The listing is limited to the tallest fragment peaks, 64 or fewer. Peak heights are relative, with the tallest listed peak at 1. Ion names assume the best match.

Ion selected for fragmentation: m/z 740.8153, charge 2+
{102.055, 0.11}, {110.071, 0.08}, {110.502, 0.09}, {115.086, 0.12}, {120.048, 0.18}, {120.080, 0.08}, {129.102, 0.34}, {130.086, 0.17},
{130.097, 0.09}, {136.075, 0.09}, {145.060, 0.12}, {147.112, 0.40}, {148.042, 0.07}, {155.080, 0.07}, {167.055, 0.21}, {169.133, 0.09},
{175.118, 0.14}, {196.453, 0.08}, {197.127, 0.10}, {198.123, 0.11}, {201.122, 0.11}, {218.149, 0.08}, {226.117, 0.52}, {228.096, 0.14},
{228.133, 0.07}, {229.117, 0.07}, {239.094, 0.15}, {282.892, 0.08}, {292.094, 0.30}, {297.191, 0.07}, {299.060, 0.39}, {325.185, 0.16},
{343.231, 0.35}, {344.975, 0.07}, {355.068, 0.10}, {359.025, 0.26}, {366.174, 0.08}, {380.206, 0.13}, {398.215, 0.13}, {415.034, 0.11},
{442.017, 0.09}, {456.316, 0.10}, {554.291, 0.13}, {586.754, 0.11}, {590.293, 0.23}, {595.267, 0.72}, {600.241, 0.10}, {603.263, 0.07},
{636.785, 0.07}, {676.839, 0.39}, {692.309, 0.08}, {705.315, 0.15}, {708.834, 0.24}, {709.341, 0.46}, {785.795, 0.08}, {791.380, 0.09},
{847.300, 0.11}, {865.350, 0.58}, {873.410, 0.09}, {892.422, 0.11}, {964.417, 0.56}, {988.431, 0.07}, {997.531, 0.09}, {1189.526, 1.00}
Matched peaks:
- y1-H2O, 129.102
- y1-NH3, 130.086
- b2, 145.060
- y1, 147.112
- b3-CH4SO, 228.096
- b3, 292.094
- int PQV, 325.185
- y3, 343.231
- y10-NH3 2+, 586.754
- y5, 590.293
- y10 2+, 595.267
- int PQVC[Carbamidomethyl]D, 600.241
- y6, 705.315
- y7, 865.350
- y8, 964.417
- y10, 1189.526
Proposed peptide: SGM[Oxidation]PQVC[Carbamidomethyl]DSC[Carbamidomethyl]PVK (prob. 99%)
Chemical formula: C58H97N17O22S3
Monoisotopic mass: 1479.6156 Da
Intensity explained: 46%
Taxon: Sparus aurata
Residues the ladder does not order: S1-G2, P4-Q5, S9-C10, P11-V12

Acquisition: Species of origin: Sparus aurata. Sample details: material: skin mucus; treatment: repeated net-handling. Digestion of the proteins employed trypsin. MS used: Q Exactive.